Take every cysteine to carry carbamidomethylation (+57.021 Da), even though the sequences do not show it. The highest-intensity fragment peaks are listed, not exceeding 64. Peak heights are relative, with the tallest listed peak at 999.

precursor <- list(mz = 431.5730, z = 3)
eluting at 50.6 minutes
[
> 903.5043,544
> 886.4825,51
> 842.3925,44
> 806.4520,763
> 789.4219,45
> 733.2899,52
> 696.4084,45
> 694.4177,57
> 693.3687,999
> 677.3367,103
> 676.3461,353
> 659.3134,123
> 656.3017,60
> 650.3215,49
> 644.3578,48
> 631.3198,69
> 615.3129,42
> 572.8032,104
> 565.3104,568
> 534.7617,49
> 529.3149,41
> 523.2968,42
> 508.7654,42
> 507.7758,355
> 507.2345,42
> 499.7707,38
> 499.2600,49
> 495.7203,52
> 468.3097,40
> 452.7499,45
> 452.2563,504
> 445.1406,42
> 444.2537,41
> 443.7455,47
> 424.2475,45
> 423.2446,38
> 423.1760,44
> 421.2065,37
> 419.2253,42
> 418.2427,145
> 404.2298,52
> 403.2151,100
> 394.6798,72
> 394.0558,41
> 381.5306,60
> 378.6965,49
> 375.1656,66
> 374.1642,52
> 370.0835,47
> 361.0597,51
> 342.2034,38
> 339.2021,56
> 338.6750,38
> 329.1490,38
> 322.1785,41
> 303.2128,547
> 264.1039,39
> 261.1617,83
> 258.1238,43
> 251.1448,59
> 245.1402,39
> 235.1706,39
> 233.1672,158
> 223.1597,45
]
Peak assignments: 303.2128: y2 +KR | 418.2427: y3 +D | 565.3104: y4 +F | 693.3687: y5 +Q | 806.4520: y6 +L | 903.5043: y7 +P | 452.2563: y7++ | 261.1617: b2 +LF | 676.3461: y5-NH3 | 338.6750: y5-NH3++ | 789.4219: y6-NH3 | 886.4825: y7-NH3 | 443.7455: y7-NH3++ | 507.7758: y8-H2O++ | 233.1672: a2 | 339.2021: internal-PLQ
Leading candidate: LFEPLQFDKR
Confidence in the match: very strong, 99%
Could also be: n/a
Calculated mass: 1291.6925 Da | Bond coverage: 7 of 9 | Observed mass: 1291.697 Da

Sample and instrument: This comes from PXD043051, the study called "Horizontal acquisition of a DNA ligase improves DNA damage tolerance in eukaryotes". The sample was sourced from Adineta vaga. Conditions of this sample: material: whole animal soluble protein extract. Proteins were cut into peptides with trypsin. Measured on timsTOF Pro.